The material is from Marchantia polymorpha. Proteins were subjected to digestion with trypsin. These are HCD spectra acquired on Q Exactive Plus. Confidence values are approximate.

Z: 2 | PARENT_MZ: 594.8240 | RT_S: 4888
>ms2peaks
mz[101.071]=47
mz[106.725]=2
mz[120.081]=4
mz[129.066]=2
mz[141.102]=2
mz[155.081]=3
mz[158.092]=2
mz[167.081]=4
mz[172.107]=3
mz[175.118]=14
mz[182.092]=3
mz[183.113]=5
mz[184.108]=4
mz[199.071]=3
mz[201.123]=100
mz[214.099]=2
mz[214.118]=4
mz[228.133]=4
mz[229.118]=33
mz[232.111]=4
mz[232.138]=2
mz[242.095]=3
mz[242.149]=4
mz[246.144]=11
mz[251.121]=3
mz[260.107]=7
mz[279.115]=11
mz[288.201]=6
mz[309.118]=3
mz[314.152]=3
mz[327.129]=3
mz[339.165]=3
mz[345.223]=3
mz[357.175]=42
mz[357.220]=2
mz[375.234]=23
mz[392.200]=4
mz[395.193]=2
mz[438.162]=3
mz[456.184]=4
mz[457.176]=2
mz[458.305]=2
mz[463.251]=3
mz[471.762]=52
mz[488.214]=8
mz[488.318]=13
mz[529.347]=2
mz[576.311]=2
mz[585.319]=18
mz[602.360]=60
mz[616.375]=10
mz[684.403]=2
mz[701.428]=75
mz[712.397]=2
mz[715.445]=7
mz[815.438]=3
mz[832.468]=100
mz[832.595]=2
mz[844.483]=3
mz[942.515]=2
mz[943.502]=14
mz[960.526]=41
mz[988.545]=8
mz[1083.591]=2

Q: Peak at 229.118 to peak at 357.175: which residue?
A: The interval measures 128.057 and matches glutamine (Q), residue mass 128.059.

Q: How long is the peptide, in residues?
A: Number of residues: 10.

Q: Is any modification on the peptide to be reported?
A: No modification to report.

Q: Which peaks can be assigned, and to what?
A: 175.12 is y1 +R, 288.20 is y2 +L, 375.23 is y3 +S, 488.32 is y4 +L, 602.36 is y5 +N, 701.43 is y6 +V, 832.47 is y7 +M, 960.53 is y8 +Q, 229.12 is b2 +DL, 357.18 is b3 +Q, 488.21 is b4 +M, 158.09 is y1-NH3, 357.22 is y3-H2O, 684.40 is y6-NH3, 815.44 is y7-NH3, 942.52 is y8-H2O, 943.50 is y8-NH3, 471.76 is y8-H2O++, 339.17 is b3-H2O, 201.12 is a2, 214.12 is int(VN), 228.13 is int(NL), 232.11 is int(QM-CO), 242.15 is int(LQ), 260.11 is int(QM), 101.07 is imm. Q

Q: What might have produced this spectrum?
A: DLQMVNLSLR
Posterior probability: 99%
Alternatives: none in contention